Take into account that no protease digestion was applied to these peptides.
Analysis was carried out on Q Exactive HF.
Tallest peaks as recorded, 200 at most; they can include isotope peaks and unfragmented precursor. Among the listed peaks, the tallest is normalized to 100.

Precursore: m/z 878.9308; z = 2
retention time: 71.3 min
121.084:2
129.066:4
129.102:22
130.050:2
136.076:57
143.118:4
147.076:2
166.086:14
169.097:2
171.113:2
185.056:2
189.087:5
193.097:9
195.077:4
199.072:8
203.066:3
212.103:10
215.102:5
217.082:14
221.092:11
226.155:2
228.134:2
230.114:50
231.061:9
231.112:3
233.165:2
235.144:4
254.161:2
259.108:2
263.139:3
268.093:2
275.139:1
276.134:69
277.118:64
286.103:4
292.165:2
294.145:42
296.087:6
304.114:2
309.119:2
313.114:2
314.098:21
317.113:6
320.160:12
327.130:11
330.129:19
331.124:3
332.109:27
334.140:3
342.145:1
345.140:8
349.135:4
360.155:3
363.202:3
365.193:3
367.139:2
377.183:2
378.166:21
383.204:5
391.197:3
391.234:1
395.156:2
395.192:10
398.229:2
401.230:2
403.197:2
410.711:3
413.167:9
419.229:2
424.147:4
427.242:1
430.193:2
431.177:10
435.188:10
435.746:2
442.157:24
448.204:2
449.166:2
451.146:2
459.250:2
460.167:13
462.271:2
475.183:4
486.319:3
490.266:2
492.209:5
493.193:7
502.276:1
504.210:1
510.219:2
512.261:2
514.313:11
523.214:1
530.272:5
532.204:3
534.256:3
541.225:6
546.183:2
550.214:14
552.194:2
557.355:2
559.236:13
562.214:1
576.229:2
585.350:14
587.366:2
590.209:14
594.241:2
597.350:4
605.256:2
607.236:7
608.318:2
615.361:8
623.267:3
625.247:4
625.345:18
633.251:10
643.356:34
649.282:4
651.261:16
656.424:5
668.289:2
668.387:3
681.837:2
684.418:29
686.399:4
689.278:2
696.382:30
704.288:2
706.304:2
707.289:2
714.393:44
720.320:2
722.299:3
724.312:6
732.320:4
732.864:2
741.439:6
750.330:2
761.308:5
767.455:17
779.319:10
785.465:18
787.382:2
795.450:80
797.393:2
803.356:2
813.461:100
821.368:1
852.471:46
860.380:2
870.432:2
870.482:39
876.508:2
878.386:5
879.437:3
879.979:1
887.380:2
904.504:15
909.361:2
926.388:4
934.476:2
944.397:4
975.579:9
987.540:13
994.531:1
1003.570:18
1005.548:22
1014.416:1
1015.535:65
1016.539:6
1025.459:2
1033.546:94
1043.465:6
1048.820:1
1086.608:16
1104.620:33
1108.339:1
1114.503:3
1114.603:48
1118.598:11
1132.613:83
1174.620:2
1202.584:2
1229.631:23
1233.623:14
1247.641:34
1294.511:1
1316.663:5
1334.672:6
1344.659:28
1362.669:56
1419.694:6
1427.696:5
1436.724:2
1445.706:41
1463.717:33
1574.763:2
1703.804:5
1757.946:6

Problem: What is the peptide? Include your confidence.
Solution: EPRFIAVGYVDDTQF
Assignment confidence: 99%

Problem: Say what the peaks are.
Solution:
166.09 → y1
294.15 → y2
395.19 → y3
510.22 → y4
625.25 → y5
724.31 → y6
887.38 → y7
944.40 → y8
1043.47 → y9
1114.50 → y10
383.20 → b3
530.27 → b4
643.36 → b5
714.39 → b6
813.46 → b7
870.48 → b8
435.75 → b8++
1033.55 → b9
1132.61 → b10
1247.64 → b11
1362.67 → b12
681.84 → b12++
1463.72 → b13
276.13 → y2-H2O
277.12 → y2-NH3
377.18 → y3-H2O
378.17 → y3-NH3
492.21 → y4-H2O
493.19 → y4-NH3
607.24 → y5-H2O
706.30 → y6-H2O
707.29 → y6-NH3
926.39 → y8-H2O
1025.46 → y9-H2O
365.19 → b3-H2O
512.26 → b4-H2O
625.35 → b5-H2O
696.38 → b6-H2O
795.45 → b7-H2O
398.23 → b7-H2O++
852.47 → b8-H2O
1015.54 → b9-H2O
1114.60 → b10-H2O
1229.63 → b11-H2O
1344.66 → b12-H2O
1445.71 → b13-H2O
787.38 → b14-H2O++
502.28 → a4
615.36 → a5
686.40 → a6
785.47 → a7
1005.55 → a9
1104.62 → a10
1334.67 → a12
143.12 → int AV-CO
171.11 → int AV
189.09 → int DT-CO
193.10 → int GY-CO
199.07 → int DT-H2O
203.07 → int DD-CO
212.10 → int TQ-H2O
215.10 → int VD
217.08 → int DT
221.09 → int GY
228.13 → int AVG
230.11 → int TQ
231.06 → int DD
235.14 → int YV-CO
254.16 → int PR
263.14 → int YV
314.10 → int DDT-H2O
320.16 → int VGY
327.13 → int DTQ-H2O
330.13 → int VDD
332.11 → int DDT
345.14 → int DTQ
391.20 → int AVGY
401.23 → int PRF
419.23 → int VGYV
431.18 → int VDDT
435.19 → int GYVD
460.17 → int DDTQ
514.31 → int PRFI
585.35 → int PRFIA
684.42 → int PRFIAV
136.08 → Imm-Y
1016.54 → b9-H2O 13C

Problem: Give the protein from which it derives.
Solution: HLA class I histocompatibility antigen, A alpha chain (HLA-A, P04439, Homo sapiens), residues 43 to 57.